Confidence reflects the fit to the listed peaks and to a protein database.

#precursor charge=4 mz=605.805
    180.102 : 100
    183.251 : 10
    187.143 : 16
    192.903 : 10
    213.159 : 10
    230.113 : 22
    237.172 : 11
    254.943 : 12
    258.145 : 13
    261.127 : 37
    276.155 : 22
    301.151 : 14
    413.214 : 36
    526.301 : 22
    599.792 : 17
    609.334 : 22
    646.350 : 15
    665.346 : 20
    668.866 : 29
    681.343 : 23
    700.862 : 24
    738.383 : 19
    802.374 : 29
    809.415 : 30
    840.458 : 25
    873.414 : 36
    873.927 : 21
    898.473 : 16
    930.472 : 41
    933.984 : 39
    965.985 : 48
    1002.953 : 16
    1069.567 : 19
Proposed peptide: IM(+15.99)TQALADRLAEAFAEM(+15.99)LHEK [very strong]
Elemental formula: C104H170N28O34S2; Calculated monoisotopic mass: 2419.1876 Da; Cleavages seen: 11 of 20; From protein: Methionine synthase (metH, Q8KBD1); Residues: 1087-1107; Neutral mass: 2419.191 Da; Order taken from the database: I1-M2, T3-Q4, A7-E12, E16-M17, E20-K21
Annotated peaks: 276.155 [y2+] | 413.214 [y3+] | 526.301 [y4+] | 802.374 [y6+] | 873.414 [y7+] | 873.927 [y15++] | 930.472 [y16++] | 965.985 [y17++] | 261.127 [b2+] | 665.346 [b12++] | 700.862 [b13++] | 258.145 [y2-H2O+] | 609.334 [y5-CH4SO+] | 738.383 [y6-CH4SO+] | 809.415 [y7-CH4SO+] | 898.473 [y16-CH4SO++] | 933.984 [y17-CH4SO++] | 230.113 [int. TQ] | 301.151 [int. TQA]

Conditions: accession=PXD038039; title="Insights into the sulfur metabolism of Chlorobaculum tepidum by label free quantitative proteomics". The sample was taken from Chlorobaculum tepidum TLS. Experimental condition: material: whole cell lysate; time: 40 hours post incubation. The protein sample was treated with trypsin for digestion. The spectra were recorded with HCD fragmentation.